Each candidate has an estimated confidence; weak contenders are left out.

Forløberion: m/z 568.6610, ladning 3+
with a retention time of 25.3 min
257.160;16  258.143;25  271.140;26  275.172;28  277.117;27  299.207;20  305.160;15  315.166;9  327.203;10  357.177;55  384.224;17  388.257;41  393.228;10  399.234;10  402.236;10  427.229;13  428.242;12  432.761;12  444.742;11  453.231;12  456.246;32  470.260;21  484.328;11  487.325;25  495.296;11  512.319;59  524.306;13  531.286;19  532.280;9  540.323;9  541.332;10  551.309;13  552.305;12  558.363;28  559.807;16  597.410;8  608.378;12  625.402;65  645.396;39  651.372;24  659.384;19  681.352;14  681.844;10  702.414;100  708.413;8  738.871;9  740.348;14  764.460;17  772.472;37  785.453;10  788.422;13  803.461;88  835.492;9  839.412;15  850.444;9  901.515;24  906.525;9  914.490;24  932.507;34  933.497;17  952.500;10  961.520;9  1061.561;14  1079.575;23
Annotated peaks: 257.160 (y2-H2O) | 258.143 (y2-NH3) | 271.140 (internal-GNV) | 275.172 (y2) | 277.117 (internal-FE) | 299.207 (b3) | 315.166 (internal-GSAV) | 327.203 (internal-NVL) | 384.224 (internal-GNVL) | 388.257 (y3) | 393.228 (y8-H2O 2+) | 399.234 (internal-KGNV) | 402.236 (y8 2+) | 484.328 (a5) | 487.325 (y4) | 495.296 (b5-NH3) | 512.319 (b5) | 531.286 (y10-H2O 2+) | 541.332 (y5-NH3) | 558.363 (y5) | 597.410 (a6) | 608.378 (b6-NH3) | 625.402 (b6) | 645.396 (y6) | 702.414 (y7) | 772.472 (b7) | 785.453 (y8-H2O) | 803.461 (y8) | 901.515 (b8) | 914.490 (y9-H2O) | 932.507 (y9) | 1061.561 (y10-H2O) | 1079.575 (y10)
Rank 1: IKGNVLFETGSAVIQK
How sure: confident
Alternatives: none
Calculated monoisotopic mass: 1702.9618 Da; Error: -0.4 ppm; Matched intensity: 66%; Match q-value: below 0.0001; From protein: OmpA domain protein (MXAN_2090, Q1DAK4); Location: 495-510; Residues whose order the peaks leave open: I1-G3, N4-V5, Q15-K16

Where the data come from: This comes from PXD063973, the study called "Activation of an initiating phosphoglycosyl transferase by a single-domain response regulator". The sample was taken from Myxococcus xanthus DK 1622. Conditions of this sample: strain: DK1622 background; material: cells. The enzyme used for digestion was trypsin. Mass spectrometer: Orbitrap Exploris 480. Fragmentation method: HCD.